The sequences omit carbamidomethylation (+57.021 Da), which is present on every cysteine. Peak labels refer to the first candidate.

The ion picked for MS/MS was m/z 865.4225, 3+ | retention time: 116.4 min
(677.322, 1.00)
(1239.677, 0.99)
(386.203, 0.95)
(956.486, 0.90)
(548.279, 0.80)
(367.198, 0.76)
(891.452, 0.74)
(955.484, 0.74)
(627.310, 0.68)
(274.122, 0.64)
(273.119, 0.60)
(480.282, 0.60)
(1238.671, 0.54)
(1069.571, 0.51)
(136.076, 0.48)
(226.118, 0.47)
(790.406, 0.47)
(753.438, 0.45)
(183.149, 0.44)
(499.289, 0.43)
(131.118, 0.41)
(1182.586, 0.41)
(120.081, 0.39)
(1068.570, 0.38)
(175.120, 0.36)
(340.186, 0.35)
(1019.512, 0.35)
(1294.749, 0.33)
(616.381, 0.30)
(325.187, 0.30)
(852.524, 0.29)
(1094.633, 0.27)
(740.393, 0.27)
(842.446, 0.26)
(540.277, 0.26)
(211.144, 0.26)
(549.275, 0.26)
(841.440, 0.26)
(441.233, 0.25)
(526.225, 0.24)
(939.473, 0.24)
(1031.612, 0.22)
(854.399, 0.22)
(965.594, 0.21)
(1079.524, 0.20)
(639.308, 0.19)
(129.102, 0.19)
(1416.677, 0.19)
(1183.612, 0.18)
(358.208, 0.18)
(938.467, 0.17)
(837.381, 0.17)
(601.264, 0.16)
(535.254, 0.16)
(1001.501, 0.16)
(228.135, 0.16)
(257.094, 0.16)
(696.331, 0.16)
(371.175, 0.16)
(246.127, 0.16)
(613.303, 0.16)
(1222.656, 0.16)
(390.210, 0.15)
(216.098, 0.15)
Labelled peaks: 175.120 y1, 390.210 y4, 548.279 y6, 677.322 y7, 790.406 y8, 891.452 y9, 1019.512 y10, 1182.586 y11, 1416.677 y13, 535.254 b5, 854.399 b8, 1079.524 b10, 1001.501 y10-H2O, 837.381 b8-NH3, 216.098 internal SGA, 325.187 internal PQV, 120.081 imm F, 136.076 imm Y
Candidate: VSSNFTFAPQVSFYQTIEGTSGAR (almost certain)
Modifications: none
Chemical formula: C116H172N30O38
Theoretical neutral mass: 2593.2449 Da
Intensity explained: 28%
Cleavages seen: 12 of 23
Observed mass: 2593.246 Da

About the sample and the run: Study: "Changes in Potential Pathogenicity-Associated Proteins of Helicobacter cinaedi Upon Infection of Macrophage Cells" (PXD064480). Species of origin: Helicobacter cinaedi CCUG 18818 = ATCC BAA-847. Recorded for this sample: strain: ATCC BAA-847. Proteins were digested with trypsin. Which instrument? Q Exactive HF.